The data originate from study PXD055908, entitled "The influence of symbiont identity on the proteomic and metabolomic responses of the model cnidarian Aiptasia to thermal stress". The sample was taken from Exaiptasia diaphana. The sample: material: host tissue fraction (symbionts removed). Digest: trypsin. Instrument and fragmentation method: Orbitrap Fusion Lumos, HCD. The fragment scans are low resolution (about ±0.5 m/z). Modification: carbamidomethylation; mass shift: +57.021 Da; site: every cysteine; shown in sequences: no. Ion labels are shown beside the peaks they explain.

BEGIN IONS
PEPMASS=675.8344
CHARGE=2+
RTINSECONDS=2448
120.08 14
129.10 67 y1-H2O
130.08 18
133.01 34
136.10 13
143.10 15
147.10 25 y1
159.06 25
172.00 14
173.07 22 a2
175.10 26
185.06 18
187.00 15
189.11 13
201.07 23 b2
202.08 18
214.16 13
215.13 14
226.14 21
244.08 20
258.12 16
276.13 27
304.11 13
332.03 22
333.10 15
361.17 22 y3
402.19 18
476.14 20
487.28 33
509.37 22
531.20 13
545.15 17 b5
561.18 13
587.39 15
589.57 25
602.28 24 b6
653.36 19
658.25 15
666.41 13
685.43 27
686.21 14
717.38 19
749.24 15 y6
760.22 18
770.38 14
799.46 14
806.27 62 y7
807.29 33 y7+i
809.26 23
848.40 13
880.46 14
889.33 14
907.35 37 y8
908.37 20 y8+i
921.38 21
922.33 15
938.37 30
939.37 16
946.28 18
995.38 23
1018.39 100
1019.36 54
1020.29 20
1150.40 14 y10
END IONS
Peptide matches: {"LSDQTGCDITIK": 0.99}
Modified residues: only the fixed ones
Monoisotopic mass: 1349.6497 Da
Precursor error: +3.4 ppm
Backbone bonds with an ion: 6 of 11
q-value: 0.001
Neutral mass: 1349.654 Da
Stretches of unproven order: L1-S2, D3-Q4, C7-I9, T10-I11